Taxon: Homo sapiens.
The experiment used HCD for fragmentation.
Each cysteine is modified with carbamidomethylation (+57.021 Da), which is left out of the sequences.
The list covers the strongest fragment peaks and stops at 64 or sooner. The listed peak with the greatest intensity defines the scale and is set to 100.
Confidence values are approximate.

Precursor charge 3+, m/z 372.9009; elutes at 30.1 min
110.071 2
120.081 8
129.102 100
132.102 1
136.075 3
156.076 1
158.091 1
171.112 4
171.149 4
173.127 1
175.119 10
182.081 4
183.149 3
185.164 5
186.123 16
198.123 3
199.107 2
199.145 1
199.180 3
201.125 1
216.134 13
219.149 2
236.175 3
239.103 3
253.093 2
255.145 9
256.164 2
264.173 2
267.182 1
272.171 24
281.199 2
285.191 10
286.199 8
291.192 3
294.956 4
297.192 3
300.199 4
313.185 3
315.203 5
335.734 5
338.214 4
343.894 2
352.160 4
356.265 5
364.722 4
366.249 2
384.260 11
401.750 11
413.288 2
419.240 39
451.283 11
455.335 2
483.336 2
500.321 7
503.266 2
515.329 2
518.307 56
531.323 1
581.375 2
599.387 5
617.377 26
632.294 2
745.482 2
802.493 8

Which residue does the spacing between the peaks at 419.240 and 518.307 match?
Measured gap 99.067 versus residue mass 99.068: a match to valine (V).

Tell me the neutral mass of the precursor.
1115.681 Da, obtained as 3 × (m/z − 1.00728).

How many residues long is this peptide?
It contains 10 residues.

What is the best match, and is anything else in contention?
- SKVGKVVFPR 99%

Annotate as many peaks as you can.
Imm-F: 120.081
y1-NH3: 158.091
int VV-CO: 171.149
y1: 175.119
int GK: 186.123
b2-H2O: 198.123
b2-NH3: 199.107
int VV: 199.145
b2: 216.134
y2-NH3: 255.145
y2: 272.171
int KVG: 285.191
b6-H2O 2+: 291.192
b3-H2O: 297.192
b6 2+: 300.199
b3: 315.203
y6-NH3 2+: 364.722
int VGKV: 384.260
y7 2+: 401.750
int KVGK: 413.288
y3: 419.240
y8 2+: 451.283
b5: 500.321
y9 2+: 515.329
y4: 518.307
b6-H2O: 581.375
b6: 599.387
y5: 617.377
y7: 802.493

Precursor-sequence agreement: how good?
The mass error is -0.6 ppm, as the calculated m/z is 372.9011.